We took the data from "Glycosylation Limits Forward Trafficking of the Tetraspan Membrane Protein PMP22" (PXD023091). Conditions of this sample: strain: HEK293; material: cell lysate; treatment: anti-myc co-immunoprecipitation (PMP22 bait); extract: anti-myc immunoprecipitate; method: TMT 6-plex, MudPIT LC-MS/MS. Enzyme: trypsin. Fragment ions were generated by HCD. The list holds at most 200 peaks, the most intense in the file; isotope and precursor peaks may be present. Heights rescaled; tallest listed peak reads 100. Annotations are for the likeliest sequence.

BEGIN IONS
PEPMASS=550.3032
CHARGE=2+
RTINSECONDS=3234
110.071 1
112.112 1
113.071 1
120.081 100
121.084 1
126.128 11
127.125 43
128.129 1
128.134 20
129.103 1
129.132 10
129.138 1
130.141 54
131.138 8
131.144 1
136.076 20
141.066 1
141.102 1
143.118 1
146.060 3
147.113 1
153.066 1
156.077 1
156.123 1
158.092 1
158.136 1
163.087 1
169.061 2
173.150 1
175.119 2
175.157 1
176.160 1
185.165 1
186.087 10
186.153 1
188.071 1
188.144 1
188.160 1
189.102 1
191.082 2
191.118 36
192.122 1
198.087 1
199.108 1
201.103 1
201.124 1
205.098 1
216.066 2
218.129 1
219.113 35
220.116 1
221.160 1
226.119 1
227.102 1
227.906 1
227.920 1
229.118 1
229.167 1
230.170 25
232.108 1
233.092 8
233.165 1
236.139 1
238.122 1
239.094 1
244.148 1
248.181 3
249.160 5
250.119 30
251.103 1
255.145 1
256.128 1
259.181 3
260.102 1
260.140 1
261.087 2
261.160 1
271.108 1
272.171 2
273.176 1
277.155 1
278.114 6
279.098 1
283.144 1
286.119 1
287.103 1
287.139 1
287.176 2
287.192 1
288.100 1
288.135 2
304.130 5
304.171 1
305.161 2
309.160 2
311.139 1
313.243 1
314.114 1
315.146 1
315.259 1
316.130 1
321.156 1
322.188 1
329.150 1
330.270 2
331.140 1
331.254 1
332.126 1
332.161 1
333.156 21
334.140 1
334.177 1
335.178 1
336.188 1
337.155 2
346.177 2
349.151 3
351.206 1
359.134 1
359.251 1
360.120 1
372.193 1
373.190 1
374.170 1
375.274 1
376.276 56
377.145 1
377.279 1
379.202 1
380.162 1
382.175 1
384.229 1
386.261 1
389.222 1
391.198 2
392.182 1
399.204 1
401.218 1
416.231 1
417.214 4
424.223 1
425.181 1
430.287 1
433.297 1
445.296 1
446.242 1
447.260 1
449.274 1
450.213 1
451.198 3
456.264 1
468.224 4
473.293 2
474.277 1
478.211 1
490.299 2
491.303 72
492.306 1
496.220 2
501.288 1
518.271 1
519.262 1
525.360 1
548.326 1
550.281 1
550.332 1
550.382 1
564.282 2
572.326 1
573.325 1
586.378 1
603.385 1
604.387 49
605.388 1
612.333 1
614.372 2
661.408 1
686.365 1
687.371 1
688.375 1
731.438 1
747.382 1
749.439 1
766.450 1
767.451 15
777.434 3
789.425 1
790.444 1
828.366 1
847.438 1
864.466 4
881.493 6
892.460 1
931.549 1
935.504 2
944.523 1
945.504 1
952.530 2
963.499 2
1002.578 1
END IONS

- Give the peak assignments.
  120.081 is imm. F, 121.084 is imm. F isotope, 126.128 is tag reporter, 127.125 is tag reporter, 128.129 is tag reporter, 128.134 is tag reporter, 129.132 is tag reporter, 129.138 is tag reporter, 130.141 is tag reporter, 131.138 is tag reporter, 131.144 is tag reporter, 136.076 is imm. Y, 158.092 is AN-CO internal, 186.087 is AN internal, 191.118 is a2+, 192.122 is a2+ isotope, 201.103 is b2-H2O+, 201.124 is ID-CO internal, 219.113 is b2+, 220.116 is b2+ isotope, 229.118 is ID internal, 230.170 is tag ion, 249.160 is YI-CO internal, 250.119 is NY-CO internal, 277.155 is YI internal, 278.114 is NY internal, 305.161 is a3+, 315.146 is b3-H2O+, 316.130 is b3-NH3+, 333.156 is b3+, 349.151 is ANY internal, 359.251 is y1-NH3+, 376.276 is y1+, 377.279 is y1+ isotope, 384.229 is y4++, 391.198 is NYI internal, 392.182 is YID internal, 468.224 is a4+, 473.293 is y2-H2O+, 474.277 is y2-NH3+, 478.211 is b4-H2O+, 491.303 is y2+, 492.306 is y2+ isotope, 496.220 is b4+, 586.378 is y3-H2O+, 604.387 is y3+, 605.388 is y3+ isotope, 749.439 is y4-H2O+, 767.451 is y4+, 864.466 is y5-NH3+, 881.493 is y5+, 935.504 is y6-NH3+, 952.530 is y6+

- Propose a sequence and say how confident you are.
  FANYIDK(tmt) (99%)

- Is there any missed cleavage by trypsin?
  None present.

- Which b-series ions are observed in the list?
  b2, b3 and b4.